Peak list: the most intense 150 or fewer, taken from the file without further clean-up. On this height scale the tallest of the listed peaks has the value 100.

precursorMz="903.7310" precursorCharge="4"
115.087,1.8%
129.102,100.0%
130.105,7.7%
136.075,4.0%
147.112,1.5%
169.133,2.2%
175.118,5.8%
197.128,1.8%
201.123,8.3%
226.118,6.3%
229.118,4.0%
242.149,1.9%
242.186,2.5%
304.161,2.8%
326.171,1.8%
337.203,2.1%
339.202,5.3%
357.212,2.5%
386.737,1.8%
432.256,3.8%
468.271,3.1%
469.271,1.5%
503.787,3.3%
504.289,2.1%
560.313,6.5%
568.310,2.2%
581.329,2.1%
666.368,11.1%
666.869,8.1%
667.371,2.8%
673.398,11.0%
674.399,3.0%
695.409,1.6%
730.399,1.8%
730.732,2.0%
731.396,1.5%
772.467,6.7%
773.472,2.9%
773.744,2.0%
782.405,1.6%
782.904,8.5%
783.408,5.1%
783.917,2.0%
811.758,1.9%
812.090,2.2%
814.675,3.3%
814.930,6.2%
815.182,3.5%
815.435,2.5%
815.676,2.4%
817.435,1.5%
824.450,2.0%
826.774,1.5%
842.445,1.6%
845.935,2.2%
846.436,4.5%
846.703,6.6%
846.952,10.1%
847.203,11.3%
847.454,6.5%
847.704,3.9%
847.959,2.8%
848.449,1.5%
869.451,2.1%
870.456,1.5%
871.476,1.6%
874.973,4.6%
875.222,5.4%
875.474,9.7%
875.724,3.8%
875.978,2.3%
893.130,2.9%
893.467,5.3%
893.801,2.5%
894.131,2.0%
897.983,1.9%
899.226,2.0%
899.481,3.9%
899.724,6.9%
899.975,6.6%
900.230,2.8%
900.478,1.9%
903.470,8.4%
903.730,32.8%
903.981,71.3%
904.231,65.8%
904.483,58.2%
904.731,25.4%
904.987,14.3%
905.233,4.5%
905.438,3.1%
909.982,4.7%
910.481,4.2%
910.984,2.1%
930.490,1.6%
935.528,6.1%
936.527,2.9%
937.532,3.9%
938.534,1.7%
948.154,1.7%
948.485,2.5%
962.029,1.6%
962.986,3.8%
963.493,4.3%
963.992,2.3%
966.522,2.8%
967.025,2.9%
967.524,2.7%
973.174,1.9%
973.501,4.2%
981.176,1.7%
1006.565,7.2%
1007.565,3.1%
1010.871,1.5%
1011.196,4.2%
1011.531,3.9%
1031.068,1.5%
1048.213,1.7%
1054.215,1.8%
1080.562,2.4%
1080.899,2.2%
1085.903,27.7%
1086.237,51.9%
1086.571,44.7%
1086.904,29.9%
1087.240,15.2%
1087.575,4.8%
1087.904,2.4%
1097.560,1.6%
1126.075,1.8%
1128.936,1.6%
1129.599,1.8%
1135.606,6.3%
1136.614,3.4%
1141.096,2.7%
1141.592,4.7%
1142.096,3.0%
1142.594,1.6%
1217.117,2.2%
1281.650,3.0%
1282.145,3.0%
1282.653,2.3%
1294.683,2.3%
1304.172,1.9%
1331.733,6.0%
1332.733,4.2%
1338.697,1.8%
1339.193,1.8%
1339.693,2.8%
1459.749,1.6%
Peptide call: DIKPQLELIEDEEKLKETEPVEAYVIQKER
P(correct): 99%
Other candidates: n/a
Formula: C160H263N39O55; Theoretical neutral mass: 3610.8982 Da; Precursor mass error: -0.9 ppm; Intensity explained: 70%; Bond coverage: 24 of 29; Protein's organism: Homo sapiens
Peaks accounted for: 136.075: immonium Y, 169.133: internal PV-CO, 175.118: y1, 197.128: internal PV, 201.123: a2, 226.118: internal PQ, 229.118: b2, 242.149: internal QL, 242.186: internal IK, 304.161: y2, 326.171: internal EPV, 337.203: y5++, 339.202: b3-H2O, 357.212: b3, 386.737: y6++, 432.256: y3, 468.271: y7++, 503.787: y8++, 504.289: y8++ 13C, 560.313: y4, 568.310: y9++, 581.329: b10-H2O++, 666.368: y11++, 666.869: y11++ 13C, 667.371: y11++ 13C2, 673.398: y5, 674.399: y5 13C, 695.409: b6, 730.399: y18+++, 730.732: y18+++ 13C, 772.467: y6, 773.472: y6 13C, 811.758: y20+++, 812.090: y20+++ 13C, 814.675: y27++++, 814.930: y27++++ 13C, 815.182: y27++++ 13C2, 815.435: y27++++ 13C3, 824.450: b7, 845.935: y14++, 846.703: y28++++, 846.952: y28++++ 13C, 847.203: y28++++ 13C2, 847.454: y28++++ 13C3, 869.451: b22+++, 874.973: y29++++, 875.222: y29++++ 13C, 875.474: y29++++ 13C2, 875.724: y29++++ 13C3, 893.130: b23+++, 893.467: b23+++ 13C, 893.801: b23+++ 13C2, 894.131: b23+++ 13C3, 899.226: precursor-H2O++++, 899.481: precursor-NH3++++, 903.730: precursor++++, 903.981: precursor++++ 13C, 904.231: precursor++++ 13C2, 904.483: precursor++++ 13C3, 909.982: y15++, 910.481: y15++ 13C, 910.984: y15++ 13C2, 935.528: y7, 936.527: y7 13C, 937.532: b8, 938.534: b8 13C, 966.522: y16++, 967.025: y16++ 13C, 967.524: y16++ 13C2, 973.174: y24+++, 973.501: y24+++ 13C, 1006.565: y8, 1007.565: y8 13C, 1010.871: y25+++, 1011.196: y25+++ 13C, 1011.531: y25+++ 13C2, 1085.903: y27+++, 1086.237: y27+++ 13C, 1086.571: y27+++ 13C2, 1086.904: y27+++ 13C3, 1135.606: y9, 1136.614: y9 13C, 1141.096: b19++, 1141.592: b19++ 13C, 1142.096: b19++ 13C2, 1142.594: b19++ 13C3, 1217.117: y20++, 1281.650: y21++, 1282.145: y21++ 13C, 1282.653: y21++ 13C2, 1294.683: b11, 1331.733: y11, 1332.733: y11 13C

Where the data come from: The material is from Homo sapiens. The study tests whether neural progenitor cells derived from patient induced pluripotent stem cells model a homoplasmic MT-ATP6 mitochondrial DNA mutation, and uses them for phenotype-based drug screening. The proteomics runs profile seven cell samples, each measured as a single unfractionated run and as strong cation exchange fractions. Cell proteome digests analysed on a Q Exactive Plus, either as one unfractionated run or after strong cation exchange (SCX) peptide fractionation. Conditions of this sample: method: strong cation exchange fractionation; extract: strong cation exchange peptide fraction; fraction: SCX fraction 5. Proteolytic enzyme: trypsin. Precursors were fragmented using HCD.